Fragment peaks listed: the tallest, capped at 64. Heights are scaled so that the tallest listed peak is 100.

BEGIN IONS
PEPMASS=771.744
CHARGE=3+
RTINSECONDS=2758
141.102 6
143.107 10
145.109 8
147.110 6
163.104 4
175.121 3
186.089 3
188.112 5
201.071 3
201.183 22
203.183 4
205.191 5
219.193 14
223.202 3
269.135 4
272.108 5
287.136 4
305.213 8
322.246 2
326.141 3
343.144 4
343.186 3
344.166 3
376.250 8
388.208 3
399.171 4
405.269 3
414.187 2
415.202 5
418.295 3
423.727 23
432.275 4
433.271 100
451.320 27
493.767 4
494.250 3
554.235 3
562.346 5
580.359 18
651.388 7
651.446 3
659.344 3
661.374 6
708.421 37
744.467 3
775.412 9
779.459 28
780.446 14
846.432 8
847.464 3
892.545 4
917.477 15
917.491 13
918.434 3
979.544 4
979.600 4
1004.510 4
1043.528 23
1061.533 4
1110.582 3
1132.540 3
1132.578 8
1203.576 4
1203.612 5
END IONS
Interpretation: [+304.2054]-QPMNAASGAAMSLAGAEK[+304.2054]
Conf.: confident, 99%
Next best: none close
Calculated mass: 2312.2078 Da
Matched intensity: 58%
Cleavages seen: 15 of 17
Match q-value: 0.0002
Protein match: Amino acid transporter heavy chain SLC3A2 (SLC3A2, P08195)
Peak identities: 186.089 internal NA, 287.136 internal AASG, 305.213 cleaved tag, 343.144 internal PMN, 405.269 a1, 433.271 b1, 451.320 y1, 562.346 y2-H2O, 580.359 y2, 651.388 y3, 661.374 b3, 708.421 y4, 775.412 b4, 779.459 y5, 846.432 b5, 892.545 y6, 917.477 b6, 1004.510 b7, 1043.528 b8-H2O, 1061.533 b8, 1132.578 b9, 1203.612 b10

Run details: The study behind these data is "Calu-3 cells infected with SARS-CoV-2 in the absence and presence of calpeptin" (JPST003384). Biological source: Homo sapiens. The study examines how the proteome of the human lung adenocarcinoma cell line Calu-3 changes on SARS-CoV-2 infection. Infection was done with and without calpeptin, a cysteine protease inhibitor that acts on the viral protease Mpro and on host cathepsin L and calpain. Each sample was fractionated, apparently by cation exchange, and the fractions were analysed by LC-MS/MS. Protease: trypsin. The spectra were recorded on TripleTOF 5600.